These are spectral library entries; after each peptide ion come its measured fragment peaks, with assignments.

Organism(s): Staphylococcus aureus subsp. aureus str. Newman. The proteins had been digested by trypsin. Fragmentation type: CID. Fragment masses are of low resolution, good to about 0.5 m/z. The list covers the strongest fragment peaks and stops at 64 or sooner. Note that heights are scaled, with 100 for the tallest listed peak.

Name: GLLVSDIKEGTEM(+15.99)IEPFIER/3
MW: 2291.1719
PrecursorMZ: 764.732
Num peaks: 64
284.2 9 b3
331.5 5
383.3 7 b4
514.0 5
525.7 4
585.3 6 b6
586.1 5
604.7 5
661.4 41 y5
662.4 11 y5 isotope
664.2 3
670.5 4
673.0 4
686.7 14
695.6 12 b13++
698.4 12 b7
702.2 12
708.2 7
712.0 6
731.7 4
734.0 6 y12++
738.3 13
739.6 4
743.2 8
743.9 7
744.8 4
747.2 4
752.1 14 b14++
753.0 17
790.4 36 y6
791.5 10 y6 isotope
796.3 4
798.2 17 y13++
807.7 16 b15-H2O++
816.7 17 b15++
820.3 6
833.4 4
839.5 5
845.8 4
854.8 24 y14++
878.3 19
879.2 4
903.4 16 y7
904.5 4 y7 isotope
906.4 4
907.2 8
912.3 29 y15++
934.4 9
946.8 24
955.7 100 y16++
956.5 5
963.1 4
995.2 4 b18++
996.4 12
1005.3 42 y17++
1006.1 4
1016.2 4
1050.7 5
1051.6 4
1062.2 8
1109.0 4
1113.7 4 b11
1120.6 3
1242.8 4 b12
Estimated confidence: confident

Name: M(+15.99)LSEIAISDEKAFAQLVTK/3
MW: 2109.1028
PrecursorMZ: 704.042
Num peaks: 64
233.1 4
261.2 3 b2
347.9 2
399.3 2
427.1 2
445.1 3
460.3 1
474.3 2
477.3 2
503.4 2
558.6 4
559.4 2
567.9 8 y10++
588.4 2
589.4 1
590.3 2
597.5 1
615.6 2
625.5 3 y11++
643.5 2
644.5 1
652.9 1
655.7 1
658.7 4
659.6 3
661.6 3 b6
667.4 1
668.9 8 y12++
669.5 5
677.0 9
682.9 48
683.6 2
685.4 3
686.1 3
687.1 3
688.6 2
692.1 3
692.8 2
694.6 4
725.6 5 y13++
761.1 24 y14++
774.4 2
801.7 1
806.6 4 y7
817.7 18 y15++
830.5 5
831.5 3
845.9 1
873.3 2
877.6 4 y8
878.7 1 y8 isotope
882.2 26 y16++
916.7 12 y17-H2O++
925.8 100 y17++
926.6 2
943.5 5
944.7 4
982.0 5
982.7 3
987.3 4
989.6 1
990.7 2
1129.8 2
1130.8 1
Estimated confidence: confident

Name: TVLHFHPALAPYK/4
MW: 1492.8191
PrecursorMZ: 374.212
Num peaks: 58
147.2 1
173.1 7 a2
201.2 4 b2
204.1 18 y3++
233.3 2
239.8 3
261.1 2
282.2 1
286.8 2
292.6 16
296.1 3
301.9 7
310.2 4 y2
330.3 5
333.7 1
339.6 7
345.3 1
354.1 6
356.2 2
357.2 2
359.5 2
363.4 4
364.8 2
367.5 2
368.2 3
368.8 1
380.3 5 y7++
380.9 1
389.2 1
394.6 1
407.3 42 y3
408.3 4 y3 isotope
410.9 7
416.8 2
424.4 2
432.1 63 y11+++
438.2 2
444.4 2
449.0 2 y8++
451.7 2
452.4 25 b8++
454.3 1
465.1 19 y12+++
466.0 2
478.4 4 y4
486.8 2
495.0 3
500.1 10 b9-H2O++
509.0 100 b9++
509.9 1
522.2 3
524.6 5
530.4 2
535.4 3
544.3 19 b10++
544.9 6
591.3 8
592.5 3
Estimated confidence: confident